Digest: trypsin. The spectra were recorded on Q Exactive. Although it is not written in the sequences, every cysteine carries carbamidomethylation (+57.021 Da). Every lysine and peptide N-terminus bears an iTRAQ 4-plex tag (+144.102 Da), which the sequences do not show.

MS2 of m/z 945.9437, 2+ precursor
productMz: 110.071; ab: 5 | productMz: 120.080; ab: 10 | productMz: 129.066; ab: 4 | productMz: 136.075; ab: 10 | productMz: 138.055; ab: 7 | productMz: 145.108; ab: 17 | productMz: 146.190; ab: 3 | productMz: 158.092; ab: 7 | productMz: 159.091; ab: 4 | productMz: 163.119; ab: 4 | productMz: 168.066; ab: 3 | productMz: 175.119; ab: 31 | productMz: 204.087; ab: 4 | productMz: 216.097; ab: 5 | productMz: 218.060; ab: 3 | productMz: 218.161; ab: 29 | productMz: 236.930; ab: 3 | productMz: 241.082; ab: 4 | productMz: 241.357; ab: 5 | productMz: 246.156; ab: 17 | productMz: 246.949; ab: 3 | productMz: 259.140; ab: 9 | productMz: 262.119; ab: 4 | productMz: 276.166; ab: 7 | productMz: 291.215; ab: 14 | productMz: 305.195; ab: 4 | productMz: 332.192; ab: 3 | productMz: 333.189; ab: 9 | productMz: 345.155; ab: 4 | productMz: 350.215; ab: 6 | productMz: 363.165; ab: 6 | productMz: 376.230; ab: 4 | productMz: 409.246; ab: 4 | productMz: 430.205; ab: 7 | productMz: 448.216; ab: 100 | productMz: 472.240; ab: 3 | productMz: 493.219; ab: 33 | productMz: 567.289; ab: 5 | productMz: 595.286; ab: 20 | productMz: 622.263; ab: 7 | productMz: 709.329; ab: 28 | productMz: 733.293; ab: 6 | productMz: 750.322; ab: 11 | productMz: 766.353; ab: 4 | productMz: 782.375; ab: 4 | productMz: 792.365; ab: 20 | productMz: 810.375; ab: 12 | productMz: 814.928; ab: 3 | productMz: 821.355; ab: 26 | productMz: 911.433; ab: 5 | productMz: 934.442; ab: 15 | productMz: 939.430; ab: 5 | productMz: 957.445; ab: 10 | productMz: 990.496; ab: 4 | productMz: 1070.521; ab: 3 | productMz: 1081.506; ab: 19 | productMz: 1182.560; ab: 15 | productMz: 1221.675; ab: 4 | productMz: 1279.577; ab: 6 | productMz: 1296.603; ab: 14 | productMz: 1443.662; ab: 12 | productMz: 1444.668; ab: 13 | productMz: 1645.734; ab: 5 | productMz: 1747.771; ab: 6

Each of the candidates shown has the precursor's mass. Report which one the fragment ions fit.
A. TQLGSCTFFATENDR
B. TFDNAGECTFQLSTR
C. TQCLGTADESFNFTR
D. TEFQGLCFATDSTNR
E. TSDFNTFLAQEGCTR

TSDFNTFLAQEGCTR, listed as E. Matched b and y ions per candidate: 3 for A, 4 for B, 4 for C, 4 for D and 20 for E.

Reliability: 99%
Annotated peaks: [(120.08, "Imm-F"), (145.11, "intact tag"), (158.09, "y1-17"), (175.12, "y1"), (216.10, "internal-NT"), (218.06, "internal-GC"), (218.16, "a1"), (246.16, "b1"), (259.14, "y2-17"), (262.12, "internal-FN"), (276.17, "y2"), (305.20, "a2"), (333.19, "b2"), (345.16, "internal-FNT-18"), (363.17, "internal-FNT"), (430.21, "b3-18"), (448.22, "b3"), (493.22, "y4"), (567.29, "a4"), (595.29, "b4"), (622.26, "y5"), (709.33, "b5"), (733.29, "y6-17"), (750.32, "y6"), (782.38, "a6"), (792.37, "b6-18"), (810.38, "b6"), (821.36, "y7"), (934.44, "y8"), (939.43, "b7-18"), (957.45, "b7"), (1070.52, "b8"), (1081.51, "y9"), (1182.56, "y10"), (1279.58, "y11-17"), (1296.60, "y11"), (1443.66, "y12"), (1444.67, "y12 13C"), (1645.73, "y14")]